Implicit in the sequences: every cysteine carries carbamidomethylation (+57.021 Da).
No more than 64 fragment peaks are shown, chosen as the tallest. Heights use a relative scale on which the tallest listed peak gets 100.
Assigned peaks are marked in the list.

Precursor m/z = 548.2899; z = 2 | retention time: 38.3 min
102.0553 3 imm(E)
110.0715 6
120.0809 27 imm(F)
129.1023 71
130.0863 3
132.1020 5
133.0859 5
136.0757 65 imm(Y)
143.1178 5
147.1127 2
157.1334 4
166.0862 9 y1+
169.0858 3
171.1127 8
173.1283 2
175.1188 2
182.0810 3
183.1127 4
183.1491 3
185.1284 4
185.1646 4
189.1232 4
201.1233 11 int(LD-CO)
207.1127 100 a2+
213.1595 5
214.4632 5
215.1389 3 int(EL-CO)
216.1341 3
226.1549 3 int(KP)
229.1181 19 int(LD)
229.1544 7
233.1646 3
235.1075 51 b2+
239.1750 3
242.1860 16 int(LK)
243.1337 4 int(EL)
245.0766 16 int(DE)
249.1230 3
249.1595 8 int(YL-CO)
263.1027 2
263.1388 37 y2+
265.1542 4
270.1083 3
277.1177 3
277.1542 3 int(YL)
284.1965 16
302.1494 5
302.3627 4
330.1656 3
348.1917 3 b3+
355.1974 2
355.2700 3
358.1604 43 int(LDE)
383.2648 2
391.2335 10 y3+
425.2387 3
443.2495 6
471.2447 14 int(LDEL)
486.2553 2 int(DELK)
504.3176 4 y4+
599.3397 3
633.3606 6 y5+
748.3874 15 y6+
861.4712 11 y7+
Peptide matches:
  AYLDELKPF: 99%
Formula: C53H78N10O15
Monoisotopic mass: 1094.5648 Da
Explained intensity: 68%
Specificity: one end was not made by the enzyme
Stretches of unproven order: A1-Y2

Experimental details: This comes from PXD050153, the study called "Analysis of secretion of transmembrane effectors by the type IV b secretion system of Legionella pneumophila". Species: Legionella pneumophila. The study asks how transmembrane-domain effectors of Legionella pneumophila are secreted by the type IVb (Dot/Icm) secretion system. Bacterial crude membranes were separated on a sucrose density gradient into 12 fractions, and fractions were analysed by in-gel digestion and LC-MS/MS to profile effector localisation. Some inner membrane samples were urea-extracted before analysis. The proteins had been digested by trypsin. Fragmentation was carried out by HCD, with Q Exactive as the instrument.